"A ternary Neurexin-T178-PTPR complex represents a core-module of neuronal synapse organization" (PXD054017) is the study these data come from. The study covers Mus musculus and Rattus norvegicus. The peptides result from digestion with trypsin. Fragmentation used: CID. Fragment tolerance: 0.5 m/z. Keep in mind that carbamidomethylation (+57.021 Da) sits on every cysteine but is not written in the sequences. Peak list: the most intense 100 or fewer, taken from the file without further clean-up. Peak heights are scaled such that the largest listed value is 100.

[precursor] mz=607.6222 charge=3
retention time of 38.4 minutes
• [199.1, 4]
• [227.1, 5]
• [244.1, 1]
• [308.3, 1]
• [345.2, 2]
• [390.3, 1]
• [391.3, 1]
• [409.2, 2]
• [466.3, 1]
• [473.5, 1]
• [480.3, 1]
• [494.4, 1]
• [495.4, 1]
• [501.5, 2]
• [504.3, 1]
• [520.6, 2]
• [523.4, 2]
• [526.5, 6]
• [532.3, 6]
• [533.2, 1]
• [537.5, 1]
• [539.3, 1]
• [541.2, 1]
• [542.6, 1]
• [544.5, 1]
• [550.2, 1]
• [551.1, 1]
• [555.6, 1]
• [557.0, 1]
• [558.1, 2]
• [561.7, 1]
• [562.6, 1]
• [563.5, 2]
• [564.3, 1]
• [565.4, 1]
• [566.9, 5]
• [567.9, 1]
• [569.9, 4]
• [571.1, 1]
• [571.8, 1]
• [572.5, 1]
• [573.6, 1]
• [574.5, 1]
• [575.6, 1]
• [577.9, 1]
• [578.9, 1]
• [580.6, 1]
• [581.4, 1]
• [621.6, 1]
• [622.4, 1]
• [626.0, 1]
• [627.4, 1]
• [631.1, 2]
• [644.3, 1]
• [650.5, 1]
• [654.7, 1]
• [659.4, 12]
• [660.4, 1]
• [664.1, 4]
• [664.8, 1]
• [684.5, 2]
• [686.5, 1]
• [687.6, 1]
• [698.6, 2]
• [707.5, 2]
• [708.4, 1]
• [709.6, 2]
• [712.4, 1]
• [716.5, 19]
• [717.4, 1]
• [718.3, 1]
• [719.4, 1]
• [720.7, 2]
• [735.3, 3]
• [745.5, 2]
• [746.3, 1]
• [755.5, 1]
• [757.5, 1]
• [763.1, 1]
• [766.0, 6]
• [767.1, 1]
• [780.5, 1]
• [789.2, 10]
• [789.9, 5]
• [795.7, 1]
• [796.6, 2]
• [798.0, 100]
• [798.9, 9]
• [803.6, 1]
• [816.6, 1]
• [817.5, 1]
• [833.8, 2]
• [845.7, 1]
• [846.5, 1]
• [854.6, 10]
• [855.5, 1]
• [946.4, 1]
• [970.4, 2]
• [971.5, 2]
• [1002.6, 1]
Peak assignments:
mz,ion
566.9,y10++
659.4,y12++
716.5,y13++
798.0,y14++
532.3,y14+++
854.6,y15++
227.1,b2
199.1,a2
789.2,y14-H2O++ or y14-NH3++
Best candidate: ILYNGQSVEVDGHSM(+15.99)R
Match probability: 99%
Could also be: none close
Calculated mass: 1819.8523 Da | Error: -4.1 ppm | Intensity explained: 56% | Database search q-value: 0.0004 | Residues the ladder does not order: G5-Q6, S7-R16